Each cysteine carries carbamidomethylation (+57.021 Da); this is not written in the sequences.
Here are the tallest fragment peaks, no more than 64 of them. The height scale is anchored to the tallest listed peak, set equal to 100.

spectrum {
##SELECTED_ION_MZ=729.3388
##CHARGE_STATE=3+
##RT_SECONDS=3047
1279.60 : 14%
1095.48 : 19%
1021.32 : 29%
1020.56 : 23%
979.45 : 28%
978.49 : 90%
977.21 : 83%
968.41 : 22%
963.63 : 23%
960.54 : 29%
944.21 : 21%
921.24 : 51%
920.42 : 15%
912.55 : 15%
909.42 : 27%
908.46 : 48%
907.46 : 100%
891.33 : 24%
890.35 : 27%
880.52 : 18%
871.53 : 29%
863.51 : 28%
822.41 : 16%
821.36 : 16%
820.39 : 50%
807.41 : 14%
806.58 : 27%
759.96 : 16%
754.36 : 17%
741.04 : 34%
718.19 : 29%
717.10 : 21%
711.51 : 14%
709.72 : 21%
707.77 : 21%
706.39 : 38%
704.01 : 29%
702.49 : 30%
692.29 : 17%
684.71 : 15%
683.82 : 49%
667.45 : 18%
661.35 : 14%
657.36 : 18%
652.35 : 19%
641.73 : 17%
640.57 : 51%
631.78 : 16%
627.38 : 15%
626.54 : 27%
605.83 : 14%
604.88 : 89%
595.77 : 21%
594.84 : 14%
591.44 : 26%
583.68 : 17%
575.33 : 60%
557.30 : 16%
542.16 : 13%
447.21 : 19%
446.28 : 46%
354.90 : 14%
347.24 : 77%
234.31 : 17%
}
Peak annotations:
m/z 347.24: y3 +ISK
m/z 446.28: y4 +V
m/z 575.33: y5 +E
m/z 706.39: y6 +M
m/z 820.39: y7 +N
m/z 907.46: y8 +S
m/z 978.49: y9 +A
m/z 661.35: y12^2 +DDL
m/z 718.19: y13^2 +I
m/z 1095.48: b9
m/z 604.88: b10^2 +L
m/z 1279.60: b11 +A
m/z 640.57: b11^2
m/z 683.82: b12^2 +S
m/z 741.04: b13^2 +N
m/z 806.58: b14^2 +M
m/z 920.42: b16^2 +EV
m/z 977.21: b17^2 +I
m/z 1020.56: b18^2 +S
m/z 557.30: y5-H2O
m/z 594.84: y11-H2O^2
m/z 447.21: y4 iso1
m/z 821.36: y7 iso1
m/z 908.46: y8 iso1
m/z 979.45: y9 iso1
Peptide call: SEM(ox)KMEIDDLASNMEVISK (80%) / SEMKM(ox)EIDDLASNMEVISK (20%)
From protein: Myosin-1 (Myh1, Q5SX40)

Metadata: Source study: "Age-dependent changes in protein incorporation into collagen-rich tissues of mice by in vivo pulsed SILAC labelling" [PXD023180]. Species of origin: Mus musculus. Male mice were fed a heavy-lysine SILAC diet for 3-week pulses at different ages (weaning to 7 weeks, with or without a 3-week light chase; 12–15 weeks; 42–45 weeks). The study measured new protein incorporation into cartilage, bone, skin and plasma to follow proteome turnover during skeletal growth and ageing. Experimental condition: treatment: pulsed SILAC heavy lysine diet. The protease here was trypsin. MS/MS fragmentation: CID. Fragments were measured at unit resolution, so match them within 0.5 m/z.